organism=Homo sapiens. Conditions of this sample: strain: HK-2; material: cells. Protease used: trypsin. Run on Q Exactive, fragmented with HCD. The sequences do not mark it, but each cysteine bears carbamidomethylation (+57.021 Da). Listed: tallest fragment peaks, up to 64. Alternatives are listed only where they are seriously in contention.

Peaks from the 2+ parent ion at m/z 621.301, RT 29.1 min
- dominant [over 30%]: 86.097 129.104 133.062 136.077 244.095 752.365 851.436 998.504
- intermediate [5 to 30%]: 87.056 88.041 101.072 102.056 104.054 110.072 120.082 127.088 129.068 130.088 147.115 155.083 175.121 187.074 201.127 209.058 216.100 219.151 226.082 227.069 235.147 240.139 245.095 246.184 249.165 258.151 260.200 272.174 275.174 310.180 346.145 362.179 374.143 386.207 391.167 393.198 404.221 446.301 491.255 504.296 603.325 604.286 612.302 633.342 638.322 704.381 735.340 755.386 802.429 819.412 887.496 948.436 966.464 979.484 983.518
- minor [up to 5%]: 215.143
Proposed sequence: DQFVNFSEQK
Posterior probability: 0.99
PTMs: none | Elemental formula: C55H80N14O19 | Intensity explained: 56% | Observed mass: 1240.587 Da
Assignments:
  244.095 b2
  129.104 y1-H2O
  752.365 y6
  998.504 y8
  851.436 y7
  120.082 imm(F)
  147.115 y1
  227.069 b2-NH3
  391.167 b3
  491.255 y4
  102.056 imm(E)
  88.041 a1
  130.088 y1-NH3
  638.322 y5
  226.082 b2-H2O
  258.151 y2-NH3
  275.174 y2
  216.100 a2
  374.143 b3-NH3
  735.340 y6-NH3
  612.302 parent-H2O²⁺
  87.056 imm(N)
  101.072 imm(Q)
  386.207 y3-H2O
  604.286 b5
  404.221 y3